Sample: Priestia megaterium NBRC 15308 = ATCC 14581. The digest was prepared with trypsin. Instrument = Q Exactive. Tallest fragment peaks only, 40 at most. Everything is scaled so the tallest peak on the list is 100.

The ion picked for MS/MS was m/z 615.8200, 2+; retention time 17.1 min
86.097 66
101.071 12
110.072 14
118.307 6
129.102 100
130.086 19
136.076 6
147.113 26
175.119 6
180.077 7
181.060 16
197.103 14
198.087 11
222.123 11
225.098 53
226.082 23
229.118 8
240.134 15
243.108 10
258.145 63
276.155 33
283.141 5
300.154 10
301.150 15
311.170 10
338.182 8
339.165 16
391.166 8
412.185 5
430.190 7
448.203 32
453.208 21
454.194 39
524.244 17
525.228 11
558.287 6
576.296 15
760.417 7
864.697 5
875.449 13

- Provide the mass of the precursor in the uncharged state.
  The calculation (m/z − 1.00728) × 2 returns 1229.625 Da.

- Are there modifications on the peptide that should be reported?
  Negative.

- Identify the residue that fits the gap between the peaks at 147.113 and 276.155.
  Taking the difference yields 129.042, in agreement with glutamate (E), residue mass 129.043.

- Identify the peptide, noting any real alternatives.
  QNLDAIKGDEK (0.99)

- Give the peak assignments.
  {"129.102": "y1-H2O+", "86.097": "imm L/I", "258.145": "y2-H2O+", "225.098": "b2-H2O+", "454.194": "b4-NH3+", "276.155": "y2+", "448.203": "y4+", "147.113": "y1+", "226.082": "b2-NH3+", "453.208": "b4-H2O+", "130.086": "y1-NH3+", "524.244": "b5-H2O+", "339.165": "b3-NH3+", "576.296": "y5+", "301.150": "int(KGD)", "875.449": "y8+", "101.071": "a1+", "525.228": "b5-NH3+", "243.108": "b2+", "300.154": "int(LDA)", "338.182": "b3-H2O+", "229.118": "int(LD)", "430.190": "y4-H2O+", "760.417": "y7+", "558.287": "y5-H2O+"}

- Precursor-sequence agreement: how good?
  Calc. m/z 615.8199, error +0.2 ppm.